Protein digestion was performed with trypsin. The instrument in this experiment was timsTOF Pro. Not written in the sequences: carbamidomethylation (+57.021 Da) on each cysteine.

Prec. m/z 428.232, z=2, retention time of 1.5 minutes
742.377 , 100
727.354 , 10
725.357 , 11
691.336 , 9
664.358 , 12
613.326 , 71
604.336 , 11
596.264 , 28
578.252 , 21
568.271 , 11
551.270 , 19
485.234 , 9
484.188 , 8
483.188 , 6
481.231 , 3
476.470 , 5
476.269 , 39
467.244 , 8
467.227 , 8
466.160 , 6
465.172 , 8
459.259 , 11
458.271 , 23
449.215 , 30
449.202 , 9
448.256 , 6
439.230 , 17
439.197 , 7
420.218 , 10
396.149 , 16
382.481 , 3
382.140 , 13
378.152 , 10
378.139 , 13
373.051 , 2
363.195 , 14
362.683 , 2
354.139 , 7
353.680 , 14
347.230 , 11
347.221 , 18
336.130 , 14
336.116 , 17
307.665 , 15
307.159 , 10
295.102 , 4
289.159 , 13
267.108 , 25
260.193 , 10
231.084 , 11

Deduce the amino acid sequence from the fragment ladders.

Neutral precursor mass: 854.449 Da, from m/z 428.232 at charge 2+.

y series | from C-terminus | start H2O + H+ (19.018):
y2 260.193: +241.175 = perhaps K + L/I (order unknown)
y3 347.230: +87.037 = S
y4 476.269: +129.039 = E
y5 613.326: +137.057 = H
y6 742.377: +129.051 = E
End of the y ladder to MH+: 113.08 = L/I

Partial sequence: LEHES(241.175 Da). Any L could be I.

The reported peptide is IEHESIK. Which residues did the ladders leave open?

- IK: calculated 241.179, observed 241.175
Calculated mass 854.450 Da; observed 854.449 Da.

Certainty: fairly high, 95%
What each peak is: y2 260.193; int HES-H2O 336.130; y3 347.230; int HES 354.139; y6-H2O^2 362.683; int EHE-H2O 378.139; int EHE 396.149; y4 476.269; a5 568.271; b5-H2O 578.252; b5 596.264; y5 613.326; b6-H2O 691.336; y6-NH3 725.357; y6 742.377